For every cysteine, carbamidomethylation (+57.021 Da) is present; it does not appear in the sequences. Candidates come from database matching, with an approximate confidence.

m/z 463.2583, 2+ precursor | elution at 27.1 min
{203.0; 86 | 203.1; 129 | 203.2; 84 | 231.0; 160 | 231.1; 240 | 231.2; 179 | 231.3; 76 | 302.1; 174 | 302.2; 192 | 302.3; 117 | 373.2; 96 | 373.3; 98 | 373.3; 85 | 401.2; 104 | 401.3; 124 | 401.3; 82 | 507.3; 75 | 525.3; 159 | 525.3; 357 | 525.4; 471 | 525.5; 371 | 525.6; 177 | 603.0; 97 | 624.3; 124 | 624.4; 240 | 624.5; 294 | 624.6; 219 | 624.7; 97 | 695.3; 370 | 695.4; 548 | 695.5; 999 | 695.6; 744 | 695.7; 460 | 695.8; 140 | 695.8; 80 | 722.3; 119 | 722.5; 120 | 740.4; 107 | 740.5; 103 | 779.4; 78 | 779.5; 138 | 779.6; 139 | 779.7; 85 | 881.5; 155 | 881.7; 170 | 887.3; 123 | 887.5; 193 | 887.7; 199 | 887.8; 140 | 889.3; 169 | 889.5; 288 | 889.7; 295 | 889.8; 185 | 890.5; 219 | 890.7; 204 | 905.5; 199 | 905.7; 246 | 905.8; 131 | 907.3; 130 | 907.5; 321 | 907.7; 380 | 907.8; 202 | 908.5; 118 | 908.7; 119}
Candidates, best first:
* TEAVGAIHK (55%)
* another sequence or form (45%)
Measured neutral mass: 924.502 Da
Assignments: 695.5 = y7; 525.4 = y5; 624.5 = y6; 231.1 = b2; 302.2 = b3; 779.6 = b8; 203.1 = a2; 401.3 = b4; 507.3 = y5-H2O

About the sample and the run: The study covers Mycoplasmoides genitalium G37 and Mycoplasma mycoides subsp. capri str. GM12. Sample conditions: strain: JCVI-Syn3A; material: membrane-enriched cell fraction; genotype: synthetic minimal genome; medium: SP4 medium with 3 mg/mL maltose; time: stationary phase; extract: trypsin/Lys-C digest, C18 cleanup. Proteolysis was carried out with trypsin. Recorded on LTQ Orbitrap Velos Pro. Fragment m/z values are accurate only to about 0.5.